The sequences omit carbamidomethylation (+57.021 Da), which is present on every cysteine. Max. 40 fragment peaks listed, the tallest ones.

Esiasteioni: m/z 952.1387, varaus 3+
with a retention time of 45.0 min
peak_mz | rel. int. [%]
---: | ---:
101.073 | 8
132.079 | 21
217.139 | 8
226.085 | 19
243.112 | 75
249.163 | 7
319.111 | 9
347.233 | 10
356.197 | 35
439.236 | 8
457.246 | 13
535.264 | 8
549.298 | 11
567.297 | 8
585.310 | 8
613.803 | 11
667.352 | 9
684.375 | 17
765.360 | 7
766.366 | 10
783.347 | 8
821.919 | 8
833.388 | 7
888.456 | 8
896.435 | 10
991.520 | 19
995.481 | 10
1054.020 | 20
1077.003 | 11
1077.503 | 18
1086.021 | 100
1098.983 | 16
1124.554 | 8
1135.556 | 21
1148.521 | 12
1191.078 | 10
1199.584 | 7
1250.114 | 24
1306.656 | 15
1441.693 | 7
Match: NQLTQVPAGNHEEAM(+15.99)QVSNQISDSLK
Certainty: probable, 90%
Modifications: oxidation on M15
Chemical formula: C117H192N36O45S
Share of listed intensity explained: 73%
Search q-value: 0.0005
Fragment assignments: {"immonium Q": 101.073, "b2-NH3": 226.085, "b2": 243.112, "y3": 347.233, "b3": 356.197, "b4-H2O": 439.236, "b4": 457.246, "y5": 549.298, "b5-H2O": 567.297, "b5": 585.310, "b6-NH3": 667.352, "b6": 684.375, "y9": 991.520, "y20-CH4SO²⁺": 1054.020, "y20-H2O²⁺": 1077.003, "y20-NH3²⁺": 1077.503, "y20²⁺": 1086.021, "y21²⁺": 1135.556, "y22-NH3²⁺": 1191.078, "y22²⁺": 1199.584, "y23²⁺": 1250.114, "y24²⁺": 1306.656}

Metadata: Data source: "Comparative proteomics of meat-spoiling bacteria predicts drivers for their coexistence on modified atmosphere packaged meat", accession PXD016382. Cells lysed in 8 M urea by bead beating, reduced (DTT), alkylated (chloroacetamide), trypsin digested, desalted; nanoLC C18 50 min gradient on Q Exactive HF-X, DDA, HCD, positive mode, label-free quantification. Experimental condition: material: bacterial cells; medium: meat simulation medium; time: exponential growth phase. The digesting enzyme was trypsin. Recorded with HCD fragmentation (instrument: Q Exactive HF-X).